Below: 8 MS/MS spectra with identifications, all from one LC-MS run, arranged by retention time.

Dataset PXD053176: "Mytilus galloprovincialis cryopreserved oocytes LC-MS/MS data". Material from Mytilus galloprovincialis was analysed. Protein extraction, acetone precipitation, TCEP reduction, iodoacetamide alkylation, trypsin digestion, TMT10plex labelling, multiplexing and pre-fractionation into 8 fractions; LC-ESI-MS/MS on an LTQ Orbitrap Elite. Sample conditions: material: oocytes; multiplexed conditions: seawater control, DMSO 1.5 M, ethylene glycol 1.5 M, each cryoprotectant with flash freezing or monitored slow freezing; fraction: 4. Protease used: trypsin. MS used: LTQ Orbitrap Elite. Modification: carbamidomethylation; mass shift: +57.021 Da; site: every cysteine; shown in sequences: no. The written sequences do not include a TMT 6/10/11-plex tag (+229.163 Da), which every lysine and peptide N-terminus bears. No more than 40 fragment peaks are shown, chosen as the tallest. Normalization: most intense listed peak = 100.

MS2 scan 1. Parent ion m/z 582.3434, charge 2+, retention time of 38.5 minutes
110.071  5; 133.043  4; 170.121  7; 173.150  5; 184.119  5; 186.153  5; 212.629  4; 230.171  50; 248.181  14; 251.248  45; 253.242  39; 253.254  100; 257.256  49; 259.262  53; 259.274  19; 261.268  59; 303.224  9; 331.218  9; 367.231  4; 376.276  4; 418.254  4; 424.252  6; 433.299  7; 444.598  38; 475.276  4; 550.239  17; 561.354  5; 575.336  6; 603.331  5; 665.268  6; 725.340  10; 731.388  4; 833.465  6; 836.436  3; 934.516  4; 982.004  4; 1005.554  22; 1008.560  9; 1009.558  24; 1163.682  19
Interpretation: TSGQQGK (90%)
Calculated mass: 1162.6712 Da
Measured neutral mass: 1162.672 Da
Stretches of unproven order: none
Fragment assignments: 376.276 y1 +K; 433.299 y2 +G; 561.354 y3 +Q; 833.465 y6 +SGQ; 331.218 b1 +T; 418.254 b2 +S; 475.276 b3 +G; 603.331 b4 +Q; 731.388 b5 +Q; 303.224 a1; 575.336 a4; 1163.682 parent; 230.171 cleaved tag

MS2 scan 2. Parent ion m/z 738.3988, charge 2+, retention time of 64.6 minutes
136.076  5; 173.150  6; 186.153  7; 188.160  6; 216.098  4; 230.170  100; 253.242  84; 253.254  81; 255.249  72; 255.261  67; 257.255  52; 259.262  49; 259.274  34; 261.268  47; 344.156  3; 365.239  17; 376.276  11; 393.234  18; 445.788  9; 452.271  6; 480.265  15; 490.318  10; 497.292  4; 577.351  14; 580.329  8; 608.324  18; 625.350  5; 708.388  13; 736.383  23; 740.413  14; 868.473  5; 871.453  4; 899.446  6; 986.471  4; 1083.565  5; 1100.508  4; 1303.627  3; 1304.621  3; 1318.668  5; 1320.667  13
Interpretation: YSQQYSNK (99%)
Calculated mass: 1474.7822 Da
Measured neutral mass: 1474.783 Da
Stretches of unproven order: none
Fragment assignments: 376.276 y1 +K; 490.318 y2 +N; 577.351 y3 +S; 740.413 y4 +Y; 868.473 y5 +Q; 1083.565 y7 +SQ; 393.234 b1 +Y; 480.265 b2 +S; 608.324 b3 +Q; 736.383 b4 +Q; 899.446 b5 +Y; 986.471 b6 +S; 365.239 a1; 452.271 a2; 580.329 a3; 708.388 a4; 871.453 a5; 344.156 internal-SQQ; 136.076 imm. Y; 230.170 cleaved tag

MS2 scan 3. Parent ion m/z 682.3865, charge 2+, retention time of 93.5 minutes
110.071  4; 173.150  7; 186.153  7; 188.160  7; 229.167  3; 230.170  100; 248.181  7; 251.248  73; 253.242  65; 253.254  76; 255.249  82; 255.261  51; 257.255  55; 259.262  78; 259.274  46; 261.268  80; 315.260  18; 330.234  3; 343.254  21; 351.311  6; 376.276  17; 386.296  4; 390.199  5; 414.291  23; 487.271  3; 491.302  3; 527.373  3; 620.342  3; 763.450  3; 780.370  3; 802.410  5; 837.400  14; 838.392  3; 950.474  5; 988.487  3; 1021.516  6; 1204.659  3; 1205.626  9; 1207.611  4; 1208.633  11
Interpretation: IAIGCEDK (90%)
Calculated mass: 1362.7583 Da
Measured neutral mass: 1362.758 Da
Stretches of unproven order: none
Fragment assignments: 376.276 y1 +K; 491.302 y2 +D; 620.342 y3 +E; 780.370 y4 +C; 837.400 y5 +G; 950.474 y6 +I; 1021.516 y7 +A; 343.254 b1 +I; 414.291 b2 +A; 527.373 b3 +I; 988.487 b7; 315.260 a1; 386.296 a2; 230.170 cleaved tag

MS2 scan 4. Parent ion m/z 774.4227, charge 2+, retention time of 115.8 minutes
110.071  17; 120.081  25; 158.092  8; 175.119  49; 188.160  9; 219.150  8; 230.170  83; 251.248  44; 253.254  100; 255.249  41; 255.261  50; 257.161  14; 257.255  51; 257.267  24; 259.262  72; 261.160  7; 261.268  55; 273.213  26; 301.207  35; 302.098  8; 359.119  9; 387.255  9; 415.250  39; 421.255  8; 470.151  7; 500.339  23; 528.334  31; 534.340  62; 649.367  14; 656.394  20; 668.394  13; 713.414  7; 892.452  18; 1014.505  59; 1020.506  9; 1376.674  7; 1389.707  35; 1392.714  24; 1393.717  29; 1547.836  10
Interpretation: ANLQGGEDLFVR (99%)
Calculated mass: 1546.8306 Da
Measured neutral mass: 1546.831 Da
Stretches of unproven order: G6-E7, F10-V11
Fragment assignments: 175.119 y1 +R; 421.255 y3 +FV; 534.340 y4 +L; 649.367 y5 +D; 892.452 y8 +GGE; 1020.506 y9 +Q; 301.207 b1 +A; 415.250 b2 +N; 528.334 b3 +L; 656.394 b4 +Q; 713.414 b5 +G; 1014.505 b8 +GED; 158.092 y1-NH3; 257.161 y2-NH3; 273.213 a1; 387.255 a2; 500.339 a3; 1547.836 parent; 302.098 internal-GED; 359.119 internal-GGED; 120.081 imm. F; 230.170 cleaved tag

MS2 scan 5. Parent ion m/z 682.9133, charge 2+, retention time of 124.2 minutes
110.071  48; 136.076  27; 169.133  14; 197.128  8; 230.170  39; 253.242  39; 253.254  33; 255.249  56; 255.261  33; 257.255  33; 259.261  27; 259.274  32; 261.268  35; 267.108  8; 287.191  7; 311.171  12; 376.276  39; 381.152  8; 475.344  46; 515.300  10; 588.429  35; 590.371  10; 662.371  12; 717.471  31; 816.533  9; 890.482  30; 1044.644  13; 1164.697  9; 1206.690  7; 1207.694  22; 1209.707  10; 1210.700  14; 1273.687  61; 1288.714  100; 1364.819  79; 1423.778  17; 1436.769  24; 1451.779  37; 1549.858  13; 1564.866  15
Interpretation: GVEFIDVK (90%)
Calculated mass: 1363.8117 Da
Measured neutral mass: 1363.812 Da
Stretches of unproven order: V2-E3
Fragment assignments: 376.276 y1 +K; 475.344 y2 +V; 590.371 y3 +D; 287.191 b1 +G; 515.300 b3 +VE; 662.371 b4 +F; 890.482 b6 +ID; 1364.819 parent; 230.170 cleaved tag

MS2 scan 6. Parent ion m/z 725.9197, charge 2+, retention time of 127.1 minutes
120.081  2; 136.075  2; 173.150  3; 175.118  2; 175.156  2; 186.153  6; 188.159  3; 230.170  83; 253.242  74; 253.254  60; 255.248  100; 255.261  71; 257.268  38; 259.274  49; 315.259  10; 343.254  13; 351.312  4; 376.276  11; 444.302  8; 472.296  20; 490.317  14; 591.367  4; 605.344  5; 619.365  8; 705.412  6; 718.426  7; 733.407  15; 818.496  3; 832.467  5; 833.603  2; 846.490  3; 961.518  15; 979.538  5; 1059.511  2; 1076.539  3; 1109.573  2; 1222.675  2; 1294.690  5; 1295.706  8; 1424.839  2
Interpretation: LEFNLDNK (99%)
Calculated mass: 1449.8233 Da
Measured neutral mass: 1449.825 Da
Stretches of unproven order: none
Fragment assignments: 376.276 y1 +K; 490.317 y2 +N; 605.344 y3 +D; 718.426 y4 +L; 832.467 y5 +N; 979.538 y6 +F; 343.254 b1 +L; 472.296 b2 +E; 619.365 b3 +F; 733.407 b4 +N; 846.490 b5 +L; 961.518 b6 +D; 315.259 a1; 444.302 a2; 591.367 a3; 705.412 a4; 818.496 a5; 120.081 imm. F; 230.170 cleaved tag

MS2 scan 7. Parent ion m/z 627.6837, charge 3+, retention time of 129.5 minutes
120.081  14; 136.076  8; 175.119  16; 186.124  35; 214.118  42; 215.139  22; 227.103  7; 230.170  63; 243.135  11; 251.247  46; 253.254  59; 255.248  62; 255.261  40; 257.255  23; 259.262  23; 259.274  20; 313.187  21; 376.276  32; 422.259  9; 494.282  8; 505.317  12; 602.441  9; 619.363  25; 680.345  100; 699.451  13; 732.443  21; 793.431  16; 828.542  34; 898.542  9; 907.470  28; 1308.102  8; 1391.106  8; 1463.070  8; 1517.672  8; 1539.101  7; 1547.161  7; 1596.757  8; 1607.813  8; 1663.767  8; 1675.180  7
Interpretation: YTADINLELNEK (99%)
Calculated mass: 1880.0297 Da
Measured neutral mass: 1880.029 Da
Stretches of unproven order: Y1-T2, A3-D4, L7-E8
Fragment assignments: 376.276 y1 +K; 505.317 y2 +E; 619.363 y3 +N; 732.443 y4 +L; 494.282 b2 +YT; 680.345 b4 +AD; 793.431 b5 +I; 907.470 b6 +N; 136.076 imm. Y; 230.170 cleaved tag

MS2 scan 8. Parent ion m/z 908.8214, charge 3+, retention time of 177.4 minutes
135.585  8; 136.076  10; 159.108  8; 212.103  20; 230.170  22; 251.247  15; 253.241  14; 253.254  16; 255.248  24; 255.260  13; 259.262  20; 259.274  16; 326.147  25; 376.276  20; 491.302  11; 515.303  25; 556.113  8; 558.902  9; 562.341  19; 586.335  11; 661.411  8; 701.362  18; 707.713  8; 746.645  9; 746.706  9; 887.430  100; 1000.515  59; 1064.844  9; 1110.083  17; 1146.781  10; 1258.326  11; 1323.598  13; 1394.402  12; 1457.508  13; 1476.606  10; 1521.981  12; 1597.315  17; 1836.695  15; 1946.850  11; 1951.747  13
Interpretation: AVDADADLPNNLVYYSLVADK (90%)
Calculated mass: 2723.4424 Da
Measured neutral mass: 2723.442 Da
Stretches of unproven order: A1-D3, A6-D7, P9-L17
Fragment assignments: 376.276 y1 +K; 491.302 y2 +D; 562.341 y3 +A; 661.411 y4 +V; 515.303 b3 +AVD; 586.335 b4 +A; 701.362 b5 +D; 887.430 b7 +AD; 1000.515 b8 +L; 212.103 internal-PN; 326.147 internal-PNN; 136.076 imm. Y; 230.170 cleaved tag